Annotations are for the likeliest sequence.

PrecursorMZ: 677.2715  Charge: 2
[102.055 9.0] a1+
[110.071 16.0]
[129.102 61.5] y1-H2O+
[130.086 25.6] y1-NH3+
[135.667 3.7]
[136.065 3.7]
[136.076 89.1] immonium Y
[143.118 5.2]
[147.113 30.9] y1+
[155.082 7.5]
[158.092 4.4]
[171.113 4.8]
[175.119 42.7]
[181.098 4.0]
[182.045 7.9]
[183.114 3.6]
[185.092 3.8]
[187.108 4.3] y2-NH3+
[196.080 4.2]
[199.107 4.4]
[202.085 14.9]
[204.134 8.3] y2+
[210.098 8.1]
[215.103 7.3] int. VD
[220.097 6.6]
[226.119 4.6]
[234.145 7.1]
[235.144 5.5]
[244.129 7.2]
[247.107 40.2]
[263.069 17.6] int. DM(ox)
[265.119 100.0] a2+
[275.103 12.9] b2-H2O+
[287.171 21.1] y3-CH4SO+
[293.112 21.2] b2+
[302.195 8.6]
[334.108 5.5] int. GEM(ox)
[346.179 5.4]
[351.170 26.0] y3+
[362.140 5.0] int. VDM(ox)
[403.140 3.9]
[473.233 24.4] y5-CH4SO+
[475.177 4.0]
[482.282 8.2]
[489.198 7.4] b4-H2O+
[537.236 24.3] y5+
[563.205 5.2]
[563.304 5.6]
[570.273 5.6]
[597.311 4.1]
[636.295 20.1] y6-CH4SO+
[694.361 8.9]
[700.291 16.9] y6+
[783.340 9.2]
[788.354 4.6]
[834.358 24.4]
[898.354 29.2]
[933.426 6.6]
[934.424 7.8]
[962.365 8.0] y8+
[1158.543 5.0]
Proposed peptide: EYVDM(ox)YGEM(ox)GK
Match probability: 99%
Formula: C57H84N12O22S2; Calculated monoisotopic mass: 1352.5265 Da; Precursor mass error: +1.5 ppm; Intensity explained: 61%; Bonds covered: 7 of 10; Protein match: Band 7 domain-containing protein (PTTT1_LOCUS1349, A0A8J9SD25); Location: 311-321; Species: Phaeodactylum tricornutum; Order not shown by the fragments: E1-Y2, D4-M5, G7-E8

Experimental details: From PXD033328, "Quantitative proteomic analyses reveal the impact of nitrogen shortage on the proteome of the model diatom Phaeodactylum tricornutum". The biological source of the sample is Phaeodactylum tricornutum. Recorded for this sample: strain: Pt1 CCMP2561; material: cells; time: 7 days. The protein sample was treated with trypsin for digestion. MS instrument: Q Exactive HF | fragmentation: HCD.